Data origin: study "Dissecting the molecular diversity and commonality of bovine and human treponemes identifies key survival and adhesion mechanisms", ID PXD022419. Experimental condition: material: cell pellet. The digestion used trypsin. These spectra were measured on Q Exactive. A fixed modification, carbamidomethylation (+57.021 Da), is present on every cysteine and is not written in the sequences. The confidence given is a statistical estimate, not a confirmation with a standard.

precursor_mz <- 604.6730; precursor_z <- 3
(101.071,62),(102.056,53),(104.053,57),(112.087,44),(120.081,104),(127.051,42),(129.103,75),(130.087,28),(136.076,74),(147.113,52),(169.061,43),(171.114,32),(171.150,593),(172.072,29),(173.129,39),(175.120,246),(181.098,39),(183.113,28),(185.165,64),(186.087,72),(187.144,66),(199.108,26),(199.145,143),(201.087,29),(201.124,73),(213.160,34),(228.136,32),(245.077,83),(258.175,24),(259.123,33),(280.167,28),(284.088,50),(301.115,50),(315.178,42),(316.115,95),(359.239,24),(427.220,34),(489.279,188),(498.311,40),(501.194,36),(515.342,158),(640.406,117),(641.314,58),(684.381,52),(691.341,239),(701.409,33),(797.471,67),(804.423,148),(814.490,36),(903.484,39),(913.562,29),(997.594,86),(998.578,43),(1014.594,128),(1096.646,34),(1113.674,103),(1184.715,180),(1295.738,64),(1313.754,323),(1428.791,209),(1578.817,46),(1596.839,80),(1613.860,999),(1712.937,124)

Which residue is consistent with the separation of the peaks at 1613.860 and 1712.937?
The spacing comes out at 99.077. That corresponds to valine (V), residue mass 99.068.

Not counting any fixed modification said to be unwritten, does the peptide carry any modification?
No.

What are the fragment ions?
1613.860 -> y15, 171.150 -> a2, 1313.754 -> y12, 175.120 -> y1, 1428.791 -> y13, 1184.715 -> y11, 515.342 -> y4, 199.145 -> b2, 1712.937 -> y16, 1113.674 -> y10, 316.115 -> internal DEA, 997.594 -> y9-17, 245.077 -> internal DE, 1596.839 -> y15-17, 201.124 -> internal VT, 186.087 -> internal GQ, 797.471 -> y7-17, 185.165 -> internal VI-28, 1295.738 -> y12-18, 101.071 -> immonium Q, 102.056 -> immonium E, 684.381 -> y6-17, 301.115 -> internal GQD, 112.087 -> immonium R-17, 498.311 -> y4-17, 173.129 -> internal VT-28, 814.490 -> y7, 1096.646 -> y10-17, 213.160 -> internal VI, 701.409 -> y6, 171.114 -> internal AV, 913.562 -> y8, 201.087 -> internal EA, 183.113 -> internal VT-18, 258.175 -> y4^2

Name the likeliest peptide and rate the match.
VVGQDEAVTVIADAIRR (0.99)